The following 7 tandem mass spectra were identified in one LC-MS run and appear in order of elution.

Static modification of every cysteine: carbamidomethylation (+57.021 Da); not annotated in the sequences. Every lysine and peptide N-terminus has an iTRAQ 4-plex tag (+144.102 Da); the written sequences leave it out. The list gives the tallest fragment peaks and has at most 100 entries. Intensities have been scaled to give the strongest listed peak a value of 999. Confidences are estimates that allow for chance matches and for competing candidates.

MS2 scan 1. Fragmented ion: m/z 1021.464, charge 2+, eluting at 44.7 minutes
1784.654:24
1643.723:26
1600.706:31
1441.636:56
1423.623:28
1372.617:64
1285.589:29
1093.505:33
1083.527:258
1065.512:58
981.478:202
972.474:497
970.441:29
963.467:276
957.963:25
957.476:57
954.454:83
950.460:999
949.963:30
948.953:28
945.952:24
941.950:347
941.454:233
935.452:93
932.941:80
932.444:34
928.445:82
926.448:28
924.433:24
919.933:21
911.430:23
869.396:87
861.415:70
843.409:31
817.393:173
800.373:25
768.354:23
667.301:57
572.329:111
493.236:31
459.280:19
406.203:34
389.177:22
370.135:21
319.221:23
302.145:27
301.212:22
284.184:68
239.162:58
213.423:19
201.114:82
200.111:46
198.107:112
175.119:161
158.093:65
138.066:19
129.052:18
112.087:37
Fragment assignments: y1 +R at 175.119, y4 +SGS at 406.203, y5 +S at 493.236, y7 +SS at 667.301, y8 +T at 768.354, y9 +T at 869.396, y10 +T at 970.441, y11 +L at 1083.527, y13 +SD at 1285.589, y14 +S at 1372.617, b1 +R at 301.212, y1-NH3 at 158.093, y3-NH3 at 302.145, y4-NH3 at 389.177, y11-H2O at 1065.512, y15-H3PO4 at 1441.636, y17-H3PO4 at 1643.723, b4-H3PO4 at 572.329, b7-H3PO4 at 861.415, precursor-H3PO4++ at 972.474, imm(R-NH3) at 112.087
Putative peptide: RTTS(ph)SSDLTTTSSSSGSR
Match confidence: probable
Other contenders: RT(ph)TSSSDLTTTSSSSGSR (outside chance)
The peaks do not settle the modification site.
Chemical formula: C72[13C]3H133N25[15N]O38P | Theoretical neutral mass: 2040.9083 Da | Bonds covered: 11 of 17

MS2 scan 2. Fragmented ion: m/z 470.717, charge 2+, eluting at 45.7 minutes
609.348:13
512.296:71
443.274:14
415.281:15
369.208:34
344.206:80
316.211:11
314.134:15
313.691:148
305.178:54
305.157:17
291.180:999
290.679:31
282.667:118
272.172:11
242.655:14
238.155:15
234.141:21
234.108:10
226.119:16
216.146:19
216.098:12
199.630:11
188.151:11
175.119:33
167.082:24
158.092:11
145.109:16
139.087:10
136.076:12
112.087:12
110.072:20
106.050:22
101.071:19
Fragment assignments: y1 +S at 106.050, y2 +Q at 234.108, b1 +A at 216.146, b2 +Q at 344.206, b3 +V at 443.274, y2-H2O at 216.098, y3-NH3 at 314.134, b4-H3PO4 at 512.296, b5-H3PO4 at 609.348, a1 at 188.151, a2 at 316.211, a3 at 415.281, imm(Q) at 101.071, whole tag at 145.109
Putative peptide: AQVS(ph)PQS
Match confidence: secure
Chemical formula: C33[13C]3H62N10[15N]O16P | Theoretical neutral mass: 939.4185 Da | Bonds covered: 5 of 6

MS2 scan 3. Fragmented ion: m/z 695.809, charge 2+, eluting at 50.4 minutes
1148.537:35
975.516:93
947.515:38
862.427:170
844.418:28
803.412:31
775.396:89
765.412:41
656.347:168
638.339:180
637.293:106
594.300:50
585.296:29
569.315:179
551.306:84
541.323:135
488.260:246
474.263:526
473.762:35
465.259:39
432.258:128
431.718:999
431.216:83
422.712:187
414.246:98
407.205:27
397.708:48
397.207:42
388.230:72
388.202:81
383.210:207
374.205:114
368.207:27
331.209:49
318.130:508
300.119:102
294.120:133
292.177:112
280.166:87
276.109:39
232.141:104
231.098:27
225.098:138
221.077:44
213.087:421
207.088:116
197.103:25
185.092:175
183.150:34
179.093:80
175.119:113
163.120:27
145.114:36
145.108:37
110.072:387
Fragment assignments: y2 +DS at 221.077, y3 +P at 318.130, y4 +L at 431.216, b1 +S at 232.141, b2 +V at 331.209, b3 +T at 432.258, b4 +H at 569.315, b5 +S at 656.347, b6++ +H at 397.207, y3-H2O at 300.119, y6-H3PO4 at 637.293, b3-H2O at 414.246, b4-H2O at 551.306, b5-H2O at 638.339, b6-H2O at 775.396, b6-H2O++ at 388.202, b7-H3PO4 at 862.427, b7-H3PO4++ at 431.718, b8-H3PO4 at 975.516, b8-H3PO4++ at 488.260, b10-H3PO4++ at 594.300, a4 at 541.323, int PD-CO at 185.092, int HS-CO at 197.103, int HS-H2O at 207.088, int PD at 213.087, int HS at 225.098, imm(H) at 110.072, whole tag at 145.108
Putative peptide: SVTHSHS(ph)LPDS
Match confidence: secure
Chemical formula: C52[13C]3H88N16[15N]O23P | Theoretical neutral mass: 1389.6048 Da | Bonds covered: 9 of 10

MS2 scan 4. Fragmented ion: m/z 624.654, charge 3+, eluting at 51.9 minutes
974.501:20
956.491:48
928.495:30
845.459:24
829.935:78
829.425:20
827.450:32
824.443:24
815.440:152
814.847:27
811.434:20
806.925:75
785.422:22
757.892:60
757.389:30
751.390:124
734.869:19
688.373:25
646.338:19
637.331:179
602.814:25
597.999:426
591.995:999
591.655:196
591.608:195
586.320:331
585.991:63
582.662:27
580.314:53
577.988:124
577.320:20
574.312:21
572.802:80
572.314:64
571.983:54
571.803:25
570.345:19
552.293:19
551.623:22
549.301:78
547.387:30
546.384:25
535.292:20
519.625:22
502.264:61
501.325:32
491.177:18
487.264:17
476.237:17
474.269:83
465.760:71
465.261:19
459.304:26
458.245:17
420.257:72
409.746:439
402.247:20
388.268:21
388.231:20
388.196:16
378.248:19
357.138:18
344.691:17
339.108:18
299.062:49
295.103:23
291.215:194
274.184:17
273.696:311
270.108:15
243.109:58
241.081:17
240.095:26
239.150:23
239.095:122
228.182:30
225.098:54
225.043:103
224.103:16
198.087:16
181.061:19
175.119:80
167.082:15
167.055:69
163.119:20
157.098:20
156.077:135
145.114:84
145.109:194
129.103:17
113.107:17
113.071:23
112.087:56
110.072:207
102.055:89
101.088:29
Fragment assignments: y1 +K at 291.215, y2 +E at 420.257, y3 +E at 549.301, y5++ +LR at 409.746, y6++ +E at 474.269, y8++ +QE at 602.814, b3 +VTR at 501.325, y2-H2O at 402.247, y4-NH3 at 688.373, y4-NH3++ at 344.691, y6-H2O++ at 465.261, y9-H3PO4++ at 637.331, b4-H3PO4 at 570.345, b6-H3PO4 at 827.450, b7-H3PO4 at 956.491, b8-H3PO4++ at 535.292, precursor-H3PO4+++ at 591.995, imm(E) at 102.055, imm(R-NH3) at 112.087, whole tag at 145.109
Putative peptide: VTRS(ph)QEELREEK
Match confidence: probable
Other contenders: VT(ph)RSQEELREEK (outside chance)
The peaks do not settle the modification site.
Chemical formula: C69[13C]6H131N22[15N]2O29P | Theoretical neutral mass: 1870.9393 Da | Bonds covered: 7 of 11

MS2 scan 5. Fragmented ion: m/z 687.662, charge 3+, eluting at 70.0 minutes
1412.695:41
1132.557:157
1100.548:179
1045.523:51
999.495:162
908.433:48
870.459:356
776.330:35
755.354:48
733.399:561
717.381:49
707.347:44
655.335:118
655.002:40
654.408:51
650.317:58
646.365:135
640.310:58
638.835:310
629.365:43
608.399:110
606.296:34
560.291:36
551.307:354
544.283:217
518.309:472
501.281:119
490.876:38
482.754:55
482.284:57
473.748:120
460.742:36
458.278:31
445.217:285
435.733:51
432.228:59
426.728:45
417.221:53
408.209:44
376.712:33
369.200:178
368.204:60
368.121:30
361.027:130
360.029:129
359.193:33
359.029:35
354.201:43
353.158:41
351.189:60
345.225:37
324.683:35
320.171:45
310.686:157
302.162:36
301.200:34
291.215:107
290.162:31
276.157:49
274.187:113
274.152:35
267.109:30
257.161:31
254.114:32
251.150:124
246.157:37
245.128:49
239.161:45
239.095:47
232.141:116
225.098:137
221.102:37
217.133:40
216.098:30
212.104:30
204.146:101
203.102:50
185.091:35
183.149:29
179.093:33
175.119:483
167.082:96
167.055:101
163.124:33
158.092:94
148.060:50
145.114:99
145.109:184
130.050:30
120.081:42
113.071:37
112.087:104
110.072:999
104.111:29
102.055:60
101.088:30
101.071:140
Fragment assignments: y1 +R at 175.119, y2 +V at 274.187, y4 +PF at 518.309, y5 +Q at 646.365, y6 +S at 733.399, y7 +H at 870.459, y7++ at 435.733, y8 +E at 999.495, y9 +T at 1100.548, y12 +PSQ at 1412.695, b1 +S at 232.141, b2 +H at 369.200, b3 +L at 482.284, y1-NH3 at 158.092, y2-NH3 at 257.161, y4-NH3 at 501.281, y7-H2O++ at 426.728, y10-NH3++ at 606.296, b2-H2O at 351.189, b4-H3PO4 at 551.307, b4-H3PO4++ at 276.157, b5-H3PO4++ at 324.683, b7-H3PO4++ at 432.228, b8-H3PO4++ at 482.754, a1 at 204.146, precursor-H3PO4+++ at 655.002, int PS-H2O at 167.082, int PS at 185.091, int SQ at 216.098, int PF-CO at 217.133, int HS at 225.098, int PF at 245.128, int HL at 251.150, int EH at 267.109, int HSQ at 353.158, imm(Q) at 101.071, imm(E) at 102.055, imm(H) at 110.072, imm(R-NH3) at 112.087, imm(F) at 120.081, whole tag at 145.109
Putative peptide: SHLS(ph)PSQTEHSQPFVR
Match confidence: secure
Chemical formula: C83[13C]3H134N26[15N]O30P | Theoretical neutral mass: 2059.9599 Da | Bonds covered: 12 of 15

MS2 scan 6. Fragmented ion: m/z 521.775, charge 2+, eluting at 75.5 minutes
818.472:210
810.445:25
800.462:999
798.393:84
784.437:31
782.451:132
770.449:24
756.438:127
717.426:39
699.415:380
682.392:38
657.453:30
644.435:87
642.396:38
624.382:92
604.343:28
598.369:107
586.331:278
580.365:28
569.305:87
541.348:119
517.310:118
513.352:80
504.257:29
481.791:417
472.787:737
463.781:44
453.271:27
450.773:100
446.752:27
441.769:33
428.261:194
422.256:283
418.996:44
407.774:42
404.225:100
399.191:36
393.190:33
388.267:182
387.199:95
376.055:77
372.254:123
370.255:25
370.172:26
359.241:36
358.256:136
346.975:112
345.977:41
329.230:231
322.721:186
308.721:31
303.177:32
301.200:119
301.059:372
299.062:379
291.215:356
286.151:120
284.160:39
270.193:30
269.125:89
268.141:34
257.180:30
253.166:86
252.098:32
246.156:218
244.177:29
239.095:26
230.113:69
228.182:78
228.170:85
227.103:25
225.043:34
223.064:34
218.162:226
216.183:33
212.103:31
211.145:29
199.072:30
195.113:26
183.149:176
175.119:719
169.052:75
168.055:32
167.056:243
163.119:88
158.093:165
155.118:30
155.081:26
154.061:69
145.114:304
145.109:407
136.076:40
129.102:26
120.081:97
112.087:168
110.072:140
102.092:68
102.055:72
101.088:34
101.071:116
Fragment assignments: y1 +R at 175.119, y2 +Q at 303.177, y3 +T at 404.225, y4 +L at 517.310, b1 +T at 246.156, b2 +L at 359.241, y1-NH3 at 158.093, y2-NH3 at 286.151, y3-NH3 at 387.199, y5-H3PO4 at 586.331, y6-H3PO4 at 699.415, b3-H3PO4 at 428.261, b4-H3PO4 at 541.348, b5-H3PO4 at 642.396, b6-H3PO4 at 770.449, a1 at 218.162, precursor-H3PO4++ at 472.787, imm(Q) at 101.071, imm(R-NH3) at 112.087, whole tag at 145.109
Putative peptide: TLS(ph)LTQR
Match confidence: secure
Chemical formula: C38[13C]3H76N12[15N]O16P | Theoretical neutral mass: 1041.5342 Da | Bonds covered: 6 of 6

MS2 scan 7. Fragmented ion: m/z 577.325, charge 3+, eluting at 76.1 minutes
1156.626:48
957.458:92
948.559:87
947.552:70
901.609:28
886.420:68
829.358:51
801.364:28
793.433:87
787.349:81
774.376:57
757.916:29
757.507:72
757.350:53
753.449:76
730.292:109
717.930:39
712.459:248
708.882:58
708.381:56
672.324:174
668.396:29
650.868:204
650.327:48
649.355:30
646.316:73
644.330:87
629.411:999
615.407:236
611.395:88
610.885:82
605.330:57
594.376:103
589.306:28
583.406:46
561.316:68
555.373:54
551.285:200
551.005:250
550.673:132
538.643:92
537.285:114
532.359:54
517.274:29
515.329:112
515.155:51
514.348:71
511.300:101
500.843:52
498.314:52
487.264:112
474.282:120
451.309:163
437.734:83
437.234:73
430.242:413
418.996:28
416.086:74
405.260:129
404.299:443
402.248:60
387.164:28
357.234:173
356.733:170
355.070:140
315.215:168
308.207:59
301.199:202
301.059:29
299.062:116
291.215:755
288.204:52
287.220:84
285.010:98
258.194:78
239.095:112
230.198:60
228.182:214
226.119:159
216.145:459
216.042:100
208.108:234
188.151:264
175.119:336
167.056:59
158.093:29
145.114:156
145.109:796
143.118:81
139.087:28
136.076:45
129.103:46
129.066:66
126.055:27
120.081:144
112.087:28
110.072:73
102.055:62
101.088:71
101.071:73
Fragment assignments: y1 +K at 291.215, y2 +I at 404.299, y3 +Q at 532.359, y4 +P at 629.411, y5 +K at 901.609, y5++ at 451.309, y6++ +V at 500.843, y8++ +GY(ph) at 650.868, y9++ +D at 708.381, y10++ +V at 757.916, b1 +A at 216.145, b2 +V at 315.215, b3 +D at 430.242, b4 +G at 487.264, b5 +Y(ph) at 730.292, b6 +V at 829.358, b7++ +K at 551.285, y3-H2O at 514.348, y3-NH3 at 515.329, a1 at 188.151, a2 at 287.220, a3 at 402.248, a6 at 801.364, int DGY(ph) at 416.086, int KPQ at 498.314, int VDGY(ph) at 515.155, int GY(ph)VK at 672.324, imm(Q) at 101.071, imm(Y) at 136.076, imm(Y(ph)) at 216.042, whole tag at 145.109, y9++ M+1 at 708.882
Putative peptide: AVDGY(ph)VKPQIK
Match confidence: secure
Chemical formula: C68[13C]9H129N17[15N]3O22P | Theoretical neutral mass: 1728.9541 Da | Bonds covered: 10 of 10

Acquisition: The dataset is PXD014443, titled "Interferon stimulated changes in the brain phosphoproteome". The sample was sourced from Mus musculus. The study asks how type I interferon (IFN-α) changes protein phosphorylation in the brain. Primary mouse microglia and astrocytes were treated with IFN-α for 0, 5, 15 and 30 min, and cerebella of transgenic GIFN39 mice with brain-targeted IFN-α production were compared with wild-type mice. Conditions were multiplexed with isobaric labels, and peptides were split into phospho-enriched and non-phosphorylated populations with HILIC fractionation. Sample details: material: primary astrocytes; extract: singly phosphorylated peptides; fraction: 2. Proteins were subjected to digestion with trypsin. The instrument used was Q Exactive.